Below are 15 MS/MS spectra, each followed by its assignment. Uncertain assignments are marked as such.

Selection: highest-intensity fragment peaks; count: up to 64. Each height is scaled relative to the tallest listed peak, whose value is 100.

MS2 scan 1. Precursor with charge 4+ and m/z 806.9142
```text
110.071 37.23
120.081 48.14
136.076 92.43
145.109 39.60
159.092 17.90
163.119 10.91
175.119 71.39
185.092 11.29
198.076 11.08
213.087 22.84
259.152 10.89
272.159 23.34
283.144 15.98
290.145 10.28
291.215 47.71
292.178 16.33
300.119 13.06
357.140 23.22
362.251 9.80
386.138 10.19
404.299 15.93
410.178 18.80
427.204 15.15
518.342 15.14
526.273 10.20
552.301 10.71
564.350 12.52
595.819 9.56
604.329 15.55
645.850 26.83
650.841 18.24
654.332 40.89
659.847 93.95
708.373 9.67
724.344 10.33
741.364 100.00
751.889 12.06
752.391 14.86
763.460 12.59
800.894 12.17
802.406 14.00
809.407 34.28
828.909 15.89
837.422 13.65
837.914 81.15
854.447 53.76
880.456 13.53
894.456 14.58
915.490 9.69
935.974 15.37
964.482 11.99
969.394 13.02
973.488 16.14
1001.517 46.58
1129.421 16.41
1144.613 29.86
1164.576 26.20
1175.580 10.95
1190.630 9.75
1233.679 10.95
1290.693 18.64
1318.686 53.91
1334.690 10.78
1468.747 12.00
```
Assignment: (itraq4)-FTTIRPNESQPSDGITGLYFLSGAVHDR selected as M+2
Confidence: almost certain, 99%
Intensity explained: 76% | Cleavages seen: 21 of 27 | Protein match: WD repeat-containing protein 43 (Wdr43, Q6ZQL4) | Stretches of unproven order: T2-R5, P6-E8, G23-A24
Peak assignments:
110.07 H immonium
120.08 F immonium
136.08 Y immonium
145.11 whole tag
175.12 y1+
185.09 internal-PS
272.16 internal-GIT
290.15 y2+
292.18 b1+
300.12 internal-PSD
357.14 internal-PSDG
410.18 y3-NH3+
427.20 y3+
526.27 y4+
552.30 b8++
595.82 b9++
650.84 b10-H2O++
654.33 y6+
659.85 b10++
708.37 b11++
724.34 y7-NH3+
741.36 y7+
751.89 b12++
752.39 b12++ 13C
763.46 b5+
800.89 b13-NH3++
809.41 b13++
828.91 b14-H2O++
837.42 y8-NH3+
837.91 b14++
854.45 y8+
894.46 b15++
935.97 b16-H2O++
964.48 b17-H2O++
973.49 b17++
1001.52 y9+
1164.58 y10+
1190.63 b9+
1290.69 a10+
1318.69 b10+
1334.69 y12+

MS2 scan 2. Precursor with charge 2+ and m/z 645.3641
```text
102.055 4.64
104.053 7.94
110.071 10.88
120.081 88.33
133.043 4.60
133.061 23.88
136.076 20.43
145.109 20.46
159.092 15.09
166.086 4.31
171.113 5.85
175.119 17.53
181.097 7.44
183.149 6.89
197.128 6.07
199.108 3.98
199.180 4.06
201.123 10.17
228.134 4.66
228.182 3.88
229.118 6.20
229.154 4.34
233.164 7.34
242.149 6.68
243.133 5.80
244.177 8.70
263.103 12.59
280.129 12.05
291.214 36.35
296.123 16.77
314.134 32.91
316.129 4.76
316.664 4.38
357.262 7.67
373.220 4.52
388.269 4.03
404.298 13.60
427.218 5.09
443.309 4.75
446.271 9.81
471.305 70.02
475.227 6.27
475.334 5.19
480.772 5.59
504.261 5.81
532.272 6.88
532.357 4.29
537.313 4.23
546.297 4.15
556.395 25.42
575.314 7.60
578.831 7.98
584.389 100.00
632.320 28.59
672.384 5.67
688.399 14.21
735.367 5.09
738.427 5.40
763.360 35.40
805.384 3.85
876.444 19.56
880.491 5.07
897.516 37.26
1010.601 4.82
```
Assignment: (itraq4)-VLNLPTDLFN
Confidence: almost certain, 99%
Precursor error: -1.0 ppm | Intensity explained: 57% | Cleavages seen: 7 of 9 | Protein match: Ropporin-1 (Ropn1, Q9ESG2) | Specificity: one end was not made by the enzyme | Stretches of unproven order: P5-D7
Peak assignments:
120.08 F immonium
133.06 y1+
145.11 whole tag
171.11 internal-PT-CO
181.10 internal-PT-H2O
199.11 internal-PT
201.12 internal-DL-CO
228.13 internal-LN
229.12 internal-DL
244.18 b1+
263.10 y2-NH3+
280.13 y2+
296.12 internal-PTD-H2O
314.13 internal-PTD
357.26 b2+
427.22 internal-LPTD
443.31 a3+
471.31 b3+
556.40 a4+
584.39 b4+
880.49 b7-NH3+
897.52 b7+
1010.60 b8+

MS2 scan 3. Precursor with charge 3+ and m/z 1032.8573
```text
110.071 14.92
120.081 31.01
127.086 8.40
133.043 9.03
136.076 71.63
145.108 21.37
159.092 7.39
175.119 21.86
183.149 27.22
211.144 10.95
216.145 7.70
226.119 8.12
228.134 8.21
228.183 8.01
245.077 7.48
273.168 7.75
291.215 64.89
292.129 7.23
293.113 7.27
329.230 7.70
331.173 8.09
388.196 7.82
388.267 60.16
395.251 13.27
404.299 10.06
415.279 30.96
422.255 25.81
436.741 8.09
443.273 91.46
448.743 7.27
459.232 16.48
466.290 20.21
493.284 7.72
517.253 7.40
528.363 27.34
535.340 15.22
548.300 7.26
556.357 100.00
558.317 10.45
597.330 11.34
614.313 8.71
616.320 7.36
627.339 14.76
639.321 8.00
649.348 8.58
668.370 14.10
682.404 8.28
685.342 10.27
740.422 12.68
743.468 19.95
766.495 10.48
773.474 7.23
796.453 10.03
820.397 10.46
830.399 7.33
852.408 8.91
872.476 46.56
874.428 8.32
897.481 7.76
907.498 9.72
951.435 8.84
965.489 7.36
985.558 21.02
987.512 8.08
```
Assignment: (itraq4)-HLYSLNLLSTEGSGYEYDINFLMK(itraq4) selected as M+1
Confidence: highly likely, 90%
Intensity explained: 35% | Cleavages seen: 9 of 23 | Protein match: Angiotensin-converting enzyme (Ace, P09470) | Stretches of unproven order: H1-L2, S4-N6, L8-I19
Peak assignments:
110.07 H immonium
120.08 F immonium
136.08 Y immonium
145.11 whole tag
291.22 y1+
395.25 b2+
422.26 y2+
436.74 b6++
493.28 b7++
535.34 y3+
558.32 b3+
627.34 b4-H2O+
682.40 y4+
740.42 b5-H2O+
796.45 y5+
872.48 b6+
985.56 b7+

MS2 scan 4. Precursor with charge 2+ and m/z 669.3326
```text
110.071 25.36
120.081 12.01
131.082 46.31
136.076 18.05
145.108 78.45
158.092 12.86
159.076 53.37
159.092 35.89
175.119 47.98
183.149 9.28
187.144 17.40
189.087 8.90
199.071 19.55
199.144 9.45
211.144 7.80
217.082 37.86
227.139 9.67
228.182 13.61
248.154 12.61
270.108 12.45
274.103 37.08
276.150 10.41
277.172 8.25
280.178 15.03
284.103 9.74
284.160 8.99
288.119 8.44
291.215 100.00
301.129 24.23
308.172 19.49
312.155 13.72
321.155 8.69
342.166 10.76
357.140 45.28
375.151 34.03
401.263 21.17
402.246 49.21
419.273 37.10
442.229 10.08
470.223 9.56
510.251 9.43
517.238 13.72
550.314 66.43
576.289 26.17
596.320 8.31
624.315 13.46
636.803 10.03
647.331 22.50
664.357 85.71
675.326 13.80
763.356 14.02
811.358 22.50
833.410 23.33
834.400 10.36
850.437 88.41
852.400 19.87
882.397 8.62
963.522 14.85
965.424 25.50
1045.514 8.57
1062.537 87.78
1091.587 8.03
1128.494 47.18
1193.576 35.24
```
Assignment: SADTLWNMQK(itraq4)
Confidence: almost certain, 99%
Precursor error: -4.5 ppm | Intensity explained: 58% | Cleavages seen: 8 of 9 | Protein match: L-lactate dehydrogenase C chain (Ldhc, P00342) | Stretches of unproven order: S1-A2
Peak assignments:
131.08 a2+
145.11 whole tag
159.08 b2+
159.09 W immonium
189.09 internal-DT-CO
199.07 internal-DT-H2O
217.08 internal-DT
270.11 internal-ADT-H2O
274.10 b3+
288.12 internal-ADT
291.22 y1+
301.13 internal-WN
357.14 b4-H2O+
375.15 b4+
401.26 y2-H2O+
402.25 y2-NH3+
419.27 y2+
470.22 b5-H2O+
550.31 y3+
647.33 y4-NH3+
664.36 y4+
833.41 y5-NH3+
850.44 y5+
963.52 y6+

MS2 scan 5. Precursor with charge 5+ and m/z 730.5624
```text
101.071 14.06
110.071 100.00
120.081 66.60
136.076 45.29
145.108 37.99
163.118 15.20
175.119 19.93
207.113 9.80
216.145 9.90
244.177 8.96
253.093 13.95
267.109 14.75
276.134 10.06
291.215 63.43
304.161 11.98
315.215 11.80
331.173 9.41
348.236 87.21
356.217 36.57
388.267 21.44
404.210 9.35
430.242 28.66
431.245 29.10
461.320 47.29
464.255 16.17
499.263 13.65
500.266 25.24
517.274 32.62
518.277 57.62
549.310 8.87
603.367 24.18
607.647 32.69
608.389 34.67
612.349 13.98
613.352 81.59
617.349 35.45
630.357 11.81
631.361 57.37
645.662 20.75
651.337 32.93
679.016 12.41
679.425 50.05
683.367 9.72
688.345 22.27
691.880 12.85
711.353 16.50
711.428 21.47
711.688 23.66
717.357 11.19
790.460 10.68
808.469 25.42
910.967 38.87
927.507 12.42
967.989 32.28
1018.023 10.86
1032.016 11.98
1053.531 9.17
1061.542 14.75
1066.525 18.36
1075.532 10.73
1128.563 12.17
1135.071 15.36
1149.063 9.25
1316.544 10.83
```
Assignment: (itraq4)-VVRPDSELGERPPEDNQSFQYDHEAFLGK(itraq4) selected as M+1
Confidence: more likely than not, 70%
Also possible: (itraq4)-VVRPDSELGERPPEDNQSFQ(deam)YDHEAFLGK(itraq4) (less likely, 25%)
Deamidation and a 13C precursor both add about 1 Da.
Protein match: Reticulocalbin-1 (Rcn1, Q05186)
Peak assignments under the best match:
101.07 Q immonium
110.07 H immonium
120.08 F immonium
136.08 Y immonium
145.11 whole tag
244.18 b1+
253.09 internal-DH
267.11 internal-HE
276.13 internal-FQ
291.22 y1+
348.24 y2+
356.22 b5++
461.32 y3+
464.26 b7++
549.31 b9++
607.65 b15+++
608.39 y4+
645.66 b16+++
679.43 y5+
683.37 b11-NH3++
688.35 b17+++
691.88 b11++
711.43 b5+
717.36 b18+++
790.46 y6-H2O+
808.47 y6+
910.97 b15++
927.51 b7+
967.99 b16++
1032.02 b17++
1066.53 b18-H2O++
1075.53 b18++
1149.06 b19++

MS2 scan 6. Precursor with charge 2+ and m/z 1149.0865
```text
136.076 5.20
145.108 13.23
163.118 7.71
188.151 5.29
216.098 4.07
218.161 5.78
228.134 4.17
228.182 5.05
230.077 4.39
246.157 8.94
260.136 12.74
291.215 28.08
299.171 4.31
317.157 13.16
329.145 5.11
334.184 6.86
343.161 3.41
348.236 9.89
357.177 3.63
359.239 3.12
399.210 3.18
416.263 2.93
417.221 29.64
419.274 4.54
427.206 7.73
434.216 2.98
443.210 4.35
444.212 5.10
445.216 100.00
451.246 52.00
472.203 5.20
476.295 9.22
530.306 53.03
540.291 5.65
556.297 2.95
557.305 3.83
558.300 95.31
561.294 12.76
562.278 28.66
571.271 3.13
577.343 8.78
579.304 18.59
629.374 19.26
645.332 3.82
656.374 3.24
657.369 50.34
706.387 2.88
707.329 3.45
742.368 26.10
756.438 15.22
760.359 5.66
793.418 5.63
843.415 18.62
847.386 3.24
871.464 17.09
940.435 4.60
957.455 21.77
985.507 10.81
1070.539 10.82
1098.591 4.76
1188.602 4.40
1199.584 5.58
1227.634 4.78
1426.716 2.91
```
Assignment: (itraq4)-N(deam)GQLVVDNLEINTYQC(cam)K(itraq4)
Confidence: almost certain, 99%
Precursor error: -1.2 ppm | Intensity explained: 85% | Cleavages seen: 16 of 16 | Protein match: Glyceraldehyde-3-phosphate dehydrogenase, testis-specific (Gapdhs, Q64467) | Stretches of unproven order: none
Peak assignments:
136.08 Y immonium
145.11 whole tag
216.10 internal-NT
228.13 internal-NL
230.08 internal-DN
260.14 b1+
291.22 y1+
299.17 internal-GQL
317.16 b2+
329.15 internal-VDN
343.16 internal-DNL
357.18 internal-NLE
417.22 a3+
427.21 b3-H2O+
434.22 y2-NH3+
445.22 b3+
451.25 y2+
472.20 internal-DNLE
530.31 a4+
540.29 b4-H2O+
558.30 b4+
561.29 y3-H2O+
562.28 y3-NH3+
579.30 y3+
629.37 a5+
657.37 b5+
742.37 y4+
756.44 b6+
843.42 y5+
871.46 b7+
940.44 y6-NH3+
957.46 y6+
985.51 b8+
1070.54 y7+
1098.59 b9+
1199.58 y8+
1227.63 b10+
1426.72 y10+

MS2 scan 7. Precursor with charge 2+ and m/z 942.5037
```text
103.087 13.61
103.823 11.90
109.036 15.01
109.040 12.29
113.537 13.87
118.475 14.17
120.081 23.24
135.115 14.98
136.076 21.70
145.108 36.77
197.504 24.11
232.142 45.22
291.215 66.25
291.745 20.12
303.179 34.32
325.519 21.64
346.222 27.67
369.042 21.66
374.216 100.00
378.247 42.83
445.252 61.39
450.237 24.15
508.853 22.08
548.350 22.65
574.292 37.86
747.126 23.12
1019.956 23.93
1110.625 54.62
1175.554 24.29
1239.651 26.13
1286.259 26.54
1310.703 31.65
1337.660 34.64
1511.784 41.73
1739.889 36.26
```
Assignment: (itraq4)-SAAAEAEAILQDAVSK(itraq4) with a sodium ion in place of a proton (+21.982 Da) (unlocalised)
Confidence: highly likely, 90%
Protein match: Huntingtin-interacting protein 1-related protein (Hip1r, Q9JKY5)
Peak assignments:
145.11 whole tag
232.14 b1+
291.22 y1+
303.18 b2+
346.22 a3+
374.22 b3+
378.25 y2+
445.25 b4+
548.35 y4+
574.29 b5+
1110.63 y9+
1310.70 y11+

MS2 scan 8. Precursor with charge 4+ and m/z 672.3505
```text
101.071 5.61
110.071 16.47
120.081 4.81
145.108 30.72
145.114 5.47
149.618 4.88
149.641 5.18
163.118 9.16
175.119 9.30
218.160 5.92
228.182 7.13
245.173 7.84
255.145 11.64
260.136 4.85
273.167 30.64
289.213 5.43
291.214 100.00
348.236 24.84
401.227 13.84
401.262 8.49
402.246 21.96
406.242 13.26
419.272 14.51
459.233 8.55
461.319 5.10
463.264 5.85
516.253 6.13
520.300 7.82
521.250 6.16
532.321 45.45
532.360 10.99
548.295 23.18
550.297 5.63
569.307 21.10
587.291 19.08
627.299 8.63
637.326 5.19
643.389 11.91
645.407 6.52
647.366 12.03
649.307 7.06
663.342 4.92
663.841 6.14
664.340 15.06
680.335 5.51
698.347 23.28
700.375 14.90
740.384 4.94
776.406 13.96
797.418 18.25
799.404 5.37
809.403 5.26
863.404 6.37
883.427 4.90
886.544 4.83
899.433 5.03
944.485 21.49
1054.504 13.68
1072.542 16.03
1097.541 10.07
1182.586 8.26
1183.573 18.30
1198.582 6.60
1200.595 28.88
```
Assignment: (itraq4)-QTM(ox)QVDEHARPQTTLEQLQK(itraq4) selected as M+1
Confidence: more likely than not, 70%
Also possible: (itraq4)-QTM(ox)QVDEHARPQ(deam)TTLEQLQK(itraq4) (less likely, 10%)
Deamidation and a 13C precursor both add about 1 Da.
Peak assignments under the best match:
101.07 Q immonium
110.07 H immonium
145.11 whole tag
245.17 a1+
273.17 b1+
291.21 y1+
401.26 y2-H2O+
402.25 y2-NH3+
419.27 y2+
521.25 b3+
532.36 y3+
643.39 y4-NH3+
649.31 b4+
799.40 b6-CH4SO+
863.40 b6+
883.43 b14-H2O++

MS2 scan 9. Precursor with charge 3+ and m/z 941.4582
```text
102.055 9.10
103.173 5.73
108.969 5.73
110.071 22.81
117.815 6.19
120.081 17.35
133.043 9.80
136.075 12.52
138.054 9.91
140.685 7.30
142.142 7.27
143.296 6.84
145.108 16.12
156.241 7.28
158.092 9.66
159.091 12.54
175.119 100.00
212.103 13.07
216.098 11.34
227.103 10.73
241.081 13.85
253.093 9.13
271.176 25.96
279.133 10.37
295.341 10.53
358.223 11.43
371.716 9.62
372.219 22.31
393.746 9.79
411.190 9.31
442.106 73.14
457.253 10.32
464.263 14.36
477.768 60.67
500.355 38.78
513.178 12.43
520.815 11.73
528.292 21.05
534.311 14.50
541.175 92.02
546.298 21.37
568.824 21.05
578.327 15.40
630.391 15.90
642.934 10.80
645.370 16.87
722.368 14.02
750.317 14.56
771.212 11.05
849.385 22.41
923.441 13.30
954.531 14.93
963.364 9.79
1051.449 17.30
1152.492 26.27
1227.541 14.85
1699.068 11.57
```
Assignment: (itraq4)-YK(itraq4)YPNISC(cam)ELLTSDVSQMNDR selected as M+1
Confidence: highly likely, 90%
Intensity explained: 37% | Cleavages seen: 9 of 20 | Protein match: Serine/threonine-protein phosphatase 6 regulatory subunit 3 (Ppp6r3, Q922D4) | Stretches of unproven order: Y1-Y3, P4-N5, S7-E9, S13-D14, S16-D20
Peak assignments:
102.06 E immonium
133.04 C(cam) immonium
136.08 Y immonium
145.11 whole tag
158.09 y1-NH3+
175.12 y1+
372.22 b3++
477.77 b5++
534.31 b6++
568.82 b7-H2O++
722.37 b9++
750.32 y6+
849.39 y7+
954.53 b5+
1051.45 y9+
1152.49 y10+

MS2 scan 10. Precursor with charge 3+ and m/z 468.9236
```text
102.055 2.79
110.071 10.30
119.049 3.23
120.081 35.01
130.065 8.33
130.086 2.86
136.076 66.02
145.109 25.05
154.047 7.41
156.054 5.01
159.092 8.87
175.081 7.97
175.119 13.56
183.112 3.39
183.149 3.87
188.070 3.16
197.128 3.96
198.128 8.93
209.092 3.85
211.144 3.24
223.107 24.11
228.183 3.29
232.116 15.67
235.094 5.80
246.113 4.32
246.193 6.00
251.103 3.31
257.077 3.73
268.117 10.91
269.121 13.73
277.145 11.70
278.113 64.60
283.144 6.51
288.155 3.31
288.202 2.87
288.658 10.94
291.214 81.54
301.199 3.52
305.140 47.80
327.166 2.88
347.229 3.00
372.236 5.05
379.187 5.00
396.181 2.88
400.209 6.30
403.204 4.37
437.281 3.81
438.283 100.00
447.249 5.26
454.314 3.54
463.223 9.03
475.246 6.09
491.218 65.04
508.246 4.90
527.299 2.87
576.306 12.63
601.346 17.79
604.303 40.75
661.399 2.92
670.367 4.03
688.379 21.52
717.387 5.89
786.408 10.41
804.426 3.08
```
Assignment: (itraq4)-C(cam)WILSYFK(itraq4)
Confidence: almost certain, 99%
Precursor error: -1.8 ppm | Intensity explained: 66% | Cleavages seen: 7 of 7 | Protein match: Serine protease inhibitor Kazal-type 8 (Spink8, Q09TK9) | Specificity: one end was not made by the enzyme | Stretches of unproven order: none
Peak assignments:
120.08 F immonium
136.08 Y immonium
145.11 whole tag
159.09 W immonium
223.11 internal-SY-CO
251.10 internal-SY
277.15 a1+
291.21 y1+
305.14 b1+
438.28 y2+
463.22 a2+
491.22 b2+
576.31 a3+
601.35 y3+
604.30 b3+
670.37 y4-H2O+
688.38 y4+
717.39 b4+
786.41 b5-H2O+
804.43 b5+

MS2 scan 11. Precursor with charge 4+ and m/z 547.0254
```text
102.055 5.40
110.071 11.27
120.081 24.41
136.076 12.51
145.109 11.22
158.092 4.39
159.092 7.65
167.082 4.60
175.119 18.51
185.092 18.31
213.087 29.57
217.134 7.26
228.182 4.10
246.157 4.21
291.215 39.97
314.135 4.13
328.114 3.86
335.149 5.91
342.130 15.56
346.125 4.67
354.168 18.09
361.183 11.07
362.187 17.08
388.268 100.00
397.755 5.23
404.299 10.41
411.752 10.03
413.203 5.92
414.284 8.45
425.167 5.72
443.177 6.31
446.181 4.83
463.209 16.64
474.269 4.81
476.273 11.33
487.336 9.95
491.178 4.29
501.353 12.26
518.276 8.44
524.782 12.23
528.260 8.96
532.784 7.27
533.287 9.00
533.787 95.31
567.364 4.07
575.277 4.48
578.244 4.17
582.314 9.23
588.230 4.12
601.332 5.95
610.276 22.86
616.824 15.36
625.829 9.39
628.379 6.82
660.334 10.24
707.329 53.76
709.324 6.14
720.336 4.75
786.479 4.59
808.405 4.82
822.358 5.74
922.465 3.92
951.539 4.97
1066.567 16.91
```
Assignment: (itraq4)-EK(itraq4)LYEDPSIDPFQC(cam)R
Confidence: almost certain, 99%
Precursor error: -1.8 ppm | Intensity explained: 55% | Cleavages seen: 11 of 14 | Protein match: Alpha-1-antitrypsin 1-6 (Serpina1f, Q9DCQ7) | Specificity: one end was not made by the enzyme | Stretches of unproven order: E1-Y4
Peak assignments:
102.06 E immonium
120.08 F immonium
136.08 Y immonium
145.11 whole tag
158.09 y1-NH3+
167.08 internal-PS-H2O
175.12 y1+
185.09 internal-PS
213.09 internal-DP
246.16 a1+
335.15 y2+
342.13 internal-EDP
354.17 y5++
411.75 b4++
413.20 internal-DPSI
446.18 y3-NH3+
463.21 y3+
476.27 b5++
524.78 b6-H2O++
533.79 b6++
582.31 b7++
610.28 y4+
616.82 b8-H2O++
625.83 b8++
707.33 y5+
822.36 y6+
951.54 b5+
1066.57 b6+

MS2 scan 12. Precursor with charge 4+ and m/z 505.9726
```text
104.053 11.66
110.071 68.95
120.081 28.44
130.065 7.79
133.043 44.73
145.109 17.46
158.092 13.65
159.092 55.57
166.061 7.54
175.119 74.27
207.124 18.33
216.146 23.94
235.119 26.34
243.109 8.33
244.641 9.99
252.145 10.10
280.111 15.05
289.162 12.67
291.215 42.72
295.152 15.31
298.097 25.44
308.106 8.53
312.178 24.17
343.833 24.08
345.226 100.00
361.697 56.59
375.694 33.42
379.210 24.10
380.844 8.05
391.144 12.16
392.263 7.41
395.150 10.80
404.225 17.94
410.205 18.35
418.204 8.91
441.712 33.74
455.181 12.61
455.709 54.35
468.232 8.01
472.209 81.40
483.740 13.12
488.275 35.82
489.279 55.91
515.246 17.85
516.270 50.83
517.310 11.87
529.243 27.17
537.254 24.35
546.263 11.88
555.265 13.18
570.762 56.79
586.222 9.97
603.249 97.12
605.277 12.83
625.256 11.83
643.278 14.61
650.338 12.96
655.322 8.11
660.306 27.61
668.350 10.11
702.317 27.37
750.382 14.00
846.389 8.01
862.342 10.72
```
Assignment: (itraq4)-AYHPHC(cam)FTC(cam)VMC(cam)HR selected as M+1
Confidence: almost certain, 99%
Intensity explained: 58% | Cleavages seen: 12 of 13 | Protein match: Lipoma-preferred partner homolog (Lpp, Q8BFW7) | Stretches of unproven order: P4-H5
Peak assignments:
104.05 M immonium
110.07 H immonium
120.08 F immonium
133.04 C(cam) immonium
145.11 whole tag
158.09 y1-NH3+
175.12 y1+
207.12 internal-HP-CO
216.15 b1+
235.12 internal-HP
280.11 internal-C(cam)F-CO
295.15 y2-NH3+
298.10 internal-HC(cam)
308.11 internal-C(cam)F
312.18 y2+
375.69 b5++
379.21 b2+
391.14 internal-C(cam)VM
395.15 internal-PHC(cam)
455.18 y3-NH3+
455.71 b6++
472.21 y3+
488.28 a3+
516.27 b3+
529.24 b7++
570.76 b8-H2O++
586.22 y4-NH3+
603.25 y4+
702.32 y5+
750.38 b5+
862.34 y6+

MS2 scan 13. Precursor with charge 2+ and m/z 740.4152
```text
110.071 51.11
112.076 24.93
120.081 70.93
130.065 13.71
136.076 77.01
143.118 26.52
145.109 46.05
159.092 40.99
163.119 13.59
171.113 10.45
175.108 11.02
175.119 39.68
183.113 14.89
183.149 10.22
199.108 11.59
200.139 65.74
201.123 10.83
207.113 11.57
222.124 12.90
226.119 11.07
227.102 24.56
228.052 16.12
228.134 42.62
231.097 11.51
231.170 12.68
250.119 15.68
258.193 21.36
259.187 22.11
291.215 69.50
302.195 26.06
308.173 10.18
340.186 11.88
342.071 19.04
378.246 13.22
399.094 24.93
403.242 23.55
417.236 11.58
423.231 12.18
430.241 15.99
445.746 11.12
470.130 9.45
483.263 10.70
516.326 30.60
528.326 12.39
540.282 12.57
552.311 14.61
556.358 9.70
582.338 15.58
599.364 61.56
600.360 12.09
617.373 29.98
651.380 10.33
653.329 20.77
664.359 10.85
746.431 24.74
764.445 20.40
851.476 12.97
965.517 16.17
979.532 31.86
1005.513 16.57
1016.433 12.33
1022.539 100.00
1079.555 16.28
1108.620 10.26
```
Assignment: (itraq4)-R(cit)TLTFSGGGINIV
Confidence: highly likely, 90%
Precursor error: -3.8 ppm | Intensity explained: 38% | Cleavages seen: 9 of 12 | Protein match: Transmembrane protein 64 (Tmem64, Q3U145) | Stretches of unproven order: I10-N11, I12-V13
Peak assignments:
120.08 F immonium
145.11 whole tag
228.13 internal-GGI
231.17 y2+
302.20 b1+
403.24 b2+
417.24 b6-H2O++
445.75 b7-H2O++
483.26 b8++
516.33 b3+
599.36 b4-H2O+
617.37 b4+
746.43 b5-H2O+
764.45 b5+
851.48 b6+
965.52 b8+
1005.51 b9-NH3+
1022.54 b9+

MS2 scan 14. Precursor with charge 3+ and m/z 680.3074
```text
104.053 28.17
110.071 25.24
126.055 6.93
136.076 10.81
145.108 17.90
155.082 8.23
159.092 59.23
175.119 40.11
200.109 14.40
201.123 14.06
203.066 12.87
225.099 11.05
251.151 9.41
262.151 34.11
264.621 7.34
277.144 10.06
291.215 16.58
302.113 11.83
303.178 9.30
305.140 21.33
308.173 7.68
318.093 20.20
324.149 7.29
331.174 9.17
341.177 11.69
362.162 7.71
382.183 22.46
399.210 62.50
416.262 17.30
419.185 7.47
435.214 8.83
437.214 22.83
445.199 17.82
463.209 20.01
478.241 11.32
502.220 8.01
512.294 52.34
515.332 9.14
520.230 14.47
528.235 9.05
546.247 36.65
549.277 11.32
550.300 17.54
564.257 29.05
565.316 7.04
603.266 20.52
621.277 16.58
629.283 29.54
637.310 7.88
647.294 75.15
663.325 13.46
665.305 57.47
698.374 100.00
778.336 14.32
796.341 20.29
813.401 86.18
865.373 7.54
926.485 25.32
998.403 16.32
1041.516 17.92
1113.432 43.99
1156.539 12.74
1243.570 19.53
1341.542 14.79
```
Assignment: (itraq4)-C(cam)GTTTMSDDIDWLHSR
Confidence: almost certain, 99%
Precursor error: -0.1 ppm | Intensity explained: 78% | Cleavages seen: 15 of 15 | Protein match: A-kinase anchor protein 4 (Akap4, Q60662) | Specificity: one end was not made by the enzyme | Stretches of unproven order: none
Peak assignments:
104.05 M immonium
110.07 H immonium
145.11 whole tag
159.09 W immonium
175.12 y1+
200.11 y3++
203.07 internal-SD
225.10 internal-HS
251.15 internal-LH
262.15 y2+
277.14 a1+
302.11 internal-DW
305.14 b1+
318.09 internal-SDD
341.18 y5-NH3++
362.16 b2+
382.18 y3-NH3+
399.21 y3+
435.21 a3+
445.20 b3-H2O+
463.21 b3+
512.29 y4+
546.25 b4-H2O+
564.26 b4+
637.31 a5+
647.29 b5-H2O+
665.31 b5+
698.37 y5+
778.34 b6-H2O+
796.34 b6+
813.40 y6+
865.37 b7-H2O+
926.49 y7+
998.40 b8+
1041.52 y8+
1113.43 b9+
1156.54 y9+
1243.57 y10+
1341.54 b11+

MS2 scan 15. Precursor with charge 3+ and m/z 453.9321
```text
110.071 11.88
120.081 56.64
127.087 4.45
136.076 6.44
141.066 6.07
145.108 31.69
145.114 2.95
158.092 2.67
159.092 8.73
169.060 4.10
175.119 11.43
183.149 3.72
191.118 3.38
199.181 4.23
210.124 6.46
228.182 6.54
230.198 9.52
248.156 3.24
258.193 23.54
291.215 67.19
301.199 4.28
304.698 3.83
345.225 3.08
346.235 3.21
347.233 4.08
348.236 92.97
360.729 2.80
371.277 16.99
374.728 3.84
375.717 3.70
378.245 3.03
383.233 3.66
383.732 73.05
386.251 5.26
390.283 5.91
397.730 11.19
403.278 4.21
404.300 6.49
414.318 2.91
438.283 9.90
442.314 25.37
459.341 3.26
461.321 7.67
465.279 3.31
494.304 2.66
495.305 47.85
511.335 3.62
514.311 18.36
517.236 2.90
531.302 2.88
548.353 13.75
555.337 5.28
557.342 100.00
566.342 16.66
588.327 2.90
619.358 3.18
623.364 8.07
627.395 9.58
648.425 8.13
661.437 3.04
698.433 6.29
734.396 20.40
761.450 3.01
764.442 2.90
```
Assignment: (itraq4)-LLADPT(-h2o)GAFGK(itraq4)
Confidence: highly likely, 85%
Precursor error: -4.2 ppm | Intensity explained: 59% | Cleavages seen: 9 of 10 | Protein match: Peroxiredoxin-5, mitochondrial (Prdx5, P99029) | Stretches of unproven order: P5-T6
Peak assignments:
120.08 F immonium
141.07 internal-T(-h2o)G
145.11 whole tag
230.20 a1+
248.16 y3++
258.19 b1+
291.22 y1+
348.24 y2+
371.28 b2+
414.32 a3+
442.31 b3+
495.31 y3+
557.34 b4+
566.34 y4+
623.36 y5+

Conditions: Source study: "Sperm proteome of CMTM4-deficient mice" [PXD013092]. Biological source: Mus musculus. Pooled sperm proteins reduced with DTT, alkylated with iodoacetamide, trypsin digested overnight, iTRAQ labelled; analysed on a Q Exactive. Sample details: material: sperm; itraq mix: Cmtm4 knockout and wild type. The sample was digested using trypsin. Spectra were acquired on Q Exactive.